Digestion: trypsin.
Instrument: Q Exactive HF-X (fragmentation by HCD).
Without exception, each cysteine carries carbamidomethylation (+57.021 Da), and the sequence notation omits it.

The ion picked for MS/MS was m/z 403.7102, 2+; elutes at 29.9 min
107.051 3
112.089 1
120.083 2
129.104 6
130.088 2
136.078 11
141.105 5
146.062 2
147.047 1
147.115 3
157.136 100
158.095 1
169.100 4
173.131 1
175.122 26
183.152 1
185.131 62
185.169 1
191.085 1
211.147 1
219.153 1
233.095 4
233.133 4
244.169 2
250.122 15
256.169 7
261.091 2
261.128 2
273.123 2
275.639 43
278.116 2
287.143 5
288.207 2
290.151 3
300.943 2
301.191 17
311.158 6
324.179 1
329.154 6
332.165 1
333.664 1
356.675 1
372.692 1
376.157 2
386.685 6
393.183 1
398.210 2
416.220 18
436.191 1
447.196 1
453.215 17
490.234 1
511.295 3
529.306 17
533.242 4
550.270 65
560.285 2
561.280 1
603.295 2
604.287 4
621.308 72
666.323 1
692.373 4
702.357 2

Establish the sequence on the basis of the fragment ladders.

A neutral mass of 805.406 Da follows from the precursor at m/z 403.7102 with charge 2+.

Stepping through the y ions from the C-terminus, beginning from water plus a proton (19.018):
y1 147.115: +128.097 = K
y2 244.169: +97.054 = P
y3 301.191: +57.022 = G
y4 416.220: +115.029 = D
y5 529.306: +113.086 = L/I
y6 692.373: +163.067 = Y
How far from the last y ion to MH+? 114.04 = N

Peptide matched to the spectrum: NYIDGPK, computed mass 805.397 Da. These steps cannot tell L from I.

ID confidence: near certain
Labelled peaks: y1-H2O at 129.104, y1-NH3 at 130.088, Y immonium at 136.078, y1 at 147.115, y2 at 244.169, a2 at 250.122, b2-NH3 at 261.091, b2 at 278.116, y3 at 301.191, y4-H2O at 398.210, y4 at 416.220, y5-H2O at 511.295, y5 at 529.306, y6 at 692.373